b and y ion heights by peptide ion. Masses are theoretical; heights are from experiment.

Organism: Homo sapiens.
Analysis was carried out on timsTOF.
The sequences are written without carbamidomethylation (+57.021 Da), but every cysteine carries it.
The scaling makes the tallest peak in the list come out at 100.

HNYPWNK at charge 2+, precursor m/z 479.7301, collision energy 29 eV
252.11 65 [b2]
261.16 47 [y2]
415.17 88 [b3]
447.24 81 [y3]
512.23 71 [b4]
544.29 47 [y4]
698.30 60 [b5]
707.35 100 [y5]
812.35 67 [b6]
821.39 39 [y6]

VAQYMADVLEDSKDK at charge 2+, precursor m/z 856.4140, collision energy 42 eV
262.14 29 [y2]
299.17 57 [b3]
462.23 65 [b4]
477.27 100 [y4]
592.29 37 [y5]
593.28 52 [b5]
664.31 31 [b6]
721.34 28 [y6]
779.34 37 [b7]
834.42 62 [y7]
933.49 41 [y8]
1048.52 23 [y9]
1119.55 60 [y10]
1120.53 20 [b10]
1235.56 26 [b11]
1250.59 60 [y11]
1413.66 21 [y12]

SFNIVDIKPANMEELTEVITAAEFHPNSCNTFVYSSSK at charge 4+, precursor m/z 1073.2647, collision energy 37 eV
349.15 44 [b3]
462.23 44 [b4]
561.30 52 [b5]
676.33 31 [b6]
789.41 38 [b7]
794.89 57 [b14(2+)]
952.42 76 [y16(2+)]
966.47 80 [b17(2+)]
987.94 68 [y17(2+)]
1016.01 52 [b18(2+)]
1023.45 77 [y18(2+)]
1072.55 57 [b19(2+)]
1073.98 46 [y19(2+)]
1123.07 39 [b20(2+)]
1130.52 46 [y20(2+)]
1180.05 54 [y21(2+)]
1244.58 100 [y22(2+)]
1258.63 35 [b23(2+)]
1295.10 47 [y23(2+)]
1330.68 52 [b12]

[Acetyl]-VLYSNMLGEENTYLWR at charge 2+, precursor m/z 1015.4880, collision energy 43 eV
255.17 41 [b2]
361.20 37 [y2]
418.23 100 [b3]
474.28 42 [y3]
505.27 33 [b4]
619.31 24 [b5]
637.35 70 [y4]
738.39 33 [y5]
750.35 97 [b6]
852.44 50 [y6]
863.43 35 [b7]
981.48 16 [y7]
1049.50 29 [b9]
1110.52 55 [y8]
1167.54 47 [y9]
1178.54 42 [b10]
1280.63 14 [y10]
1411.67 34 [y11]
1556.69 43 [b13]
1612.74 42 [y13]

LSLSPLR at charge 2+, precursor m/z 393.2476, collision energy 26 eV
288.20 20 [y2]
385.26 29 [y3]
472.29 79 [y4]
585.37 57 [y5]
672.40 100 [y6]

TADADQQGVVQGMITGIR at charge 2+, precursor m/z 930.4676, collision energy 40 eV
446.27 75 [y4]
474.18 32 [b5]
559.36 32 [y5]
602.24 51 [b6]
730.30 63 [b7]
747.42 69 [y7]
787.32 100 [b8]
875.48 39 [y8]
886.39 44 [b9]
974.55 30 [y9]
985.46 23 [b10]
1113.52 44 [b11]
1130.64 34 [y11]
1258.69 30 [y12]
1301.58 34 [b13]

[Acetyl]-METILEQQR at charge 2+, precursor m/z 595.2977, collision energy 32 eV
303.10 23 [b2]
303.18 15 [y2]
404.15 40 [b3]
431.24 44 [y3]
517.23 15 [b4]
560.28 64 [y4]
630.32 9 [b5]
673.36 100 [y5]
786.45 45 [y6]
887.49 35 [y7]
1016.54 13 [y8]

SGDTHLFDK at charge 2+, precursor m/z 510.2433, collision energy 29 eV
260.09 39 [b3]
262.14 25 [y2]
361.14 26 [b4]
409.21 28 [y3]
498.19 69 [b5]
522.29 100 [y4]
611.28 66 [b6]
659.35 57 [y5]
758.35 22 [b7]
760.40 67 [y6]
873.37 50 [b8]
875.43 70 [y7]
932.45 32 [y8]